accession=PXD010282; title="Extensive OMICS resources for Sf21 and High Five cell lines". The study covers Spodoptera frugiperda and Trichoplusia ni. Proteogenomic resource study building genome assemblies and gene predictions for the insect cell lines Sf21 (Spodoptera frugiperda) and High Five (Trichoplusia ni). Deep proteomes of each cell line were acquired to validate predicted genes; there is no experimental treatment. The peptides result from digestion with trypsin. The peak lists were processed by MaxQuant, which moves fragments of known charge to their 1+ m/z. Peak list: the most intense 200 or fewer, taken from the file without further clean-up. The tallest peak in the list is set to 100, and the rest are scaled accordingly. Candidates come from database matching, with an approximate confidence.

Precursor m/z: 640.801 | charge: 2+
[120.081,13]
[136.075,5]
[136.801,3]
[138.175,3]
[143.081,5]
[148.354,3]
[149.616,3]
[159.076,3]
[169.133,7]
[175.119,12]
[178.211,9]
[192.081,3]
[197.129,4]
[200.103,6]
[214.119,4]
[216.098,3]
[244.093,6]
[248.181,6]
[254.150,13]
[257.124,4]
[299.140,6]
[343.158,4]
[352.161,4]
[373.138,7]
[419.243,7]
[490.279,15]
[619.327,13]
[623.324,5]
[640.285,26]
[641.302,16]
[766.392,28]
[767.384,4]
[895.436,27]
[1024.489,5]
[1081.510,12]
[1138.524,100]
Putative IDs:
1. [Carbamyl]-VGGEEFEALMR - 0.80
Precursor neutral mass: 1279.587 Da
Ions assigned:
y1: 175.12
y3: 419.24
y4: 490.28
y5: 619.33
y6: 766.39
y7: 895.44
y8: 1024.49
y9: 1081.51
y10: 1138.52
b1: 143.08
b2: 200.10
b3: 257.12
GGE internal: 244.09
GGEE internal: 373.14
imm F: 120.08